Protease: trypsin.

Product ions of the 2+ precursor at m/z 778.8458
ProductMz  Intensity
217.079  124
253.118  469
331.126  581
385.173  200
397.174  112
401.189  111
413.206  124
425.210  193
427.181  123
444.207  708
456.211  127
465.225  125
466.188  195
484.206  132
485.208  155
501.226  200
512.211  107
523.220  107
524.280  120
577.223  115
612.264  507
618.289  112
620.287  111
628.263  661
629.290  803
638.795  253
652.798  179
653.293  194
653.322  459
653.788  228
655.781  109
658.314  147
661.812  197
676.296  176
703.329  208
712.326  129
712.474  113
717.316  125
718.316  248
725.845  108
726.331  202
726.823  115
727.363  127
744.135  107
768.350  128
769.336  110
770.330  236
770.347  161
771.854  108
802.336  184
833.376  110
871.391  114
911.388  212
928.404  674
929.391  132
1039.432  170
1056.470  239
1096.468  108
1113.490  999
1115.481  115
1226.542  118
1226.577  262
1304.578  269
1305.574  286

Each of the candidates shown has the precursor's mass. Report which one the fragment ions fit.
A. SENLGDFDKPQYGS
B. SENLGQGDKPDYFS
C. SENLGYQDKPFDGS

Answer: B (SENLGQGDKPDYFS). The number of matched b and y ions is 8 for A, 16 for B and 8 for C.

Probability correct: 0.99
Fragment annotation:
1113.490,y10
629.290,b6
444.207,b4
928.404,y8
628.263,y5
331.126,b3
612.264,b6-NH3
253.118,y2
1305.574,b12+i
1304.578,b12
1226.577,y11
1056.470,y9
770.330,precursor-NH3^2
911.388,y8-NH3
726.331,b13^2
501.226,b5
661.812,y12-H2O^2
652.798,b12^2
1039.432,y9-NH3
484.206,b5-NH3
456.211,b9-H2O^2
465.225,b9^2
717.316,b13-H2O^2
217.079,b2
427.181,b4-NH3
726.823,y13-NH3^2
871.391,y7
1096.468,y10-NH3
523.220,int. PDYF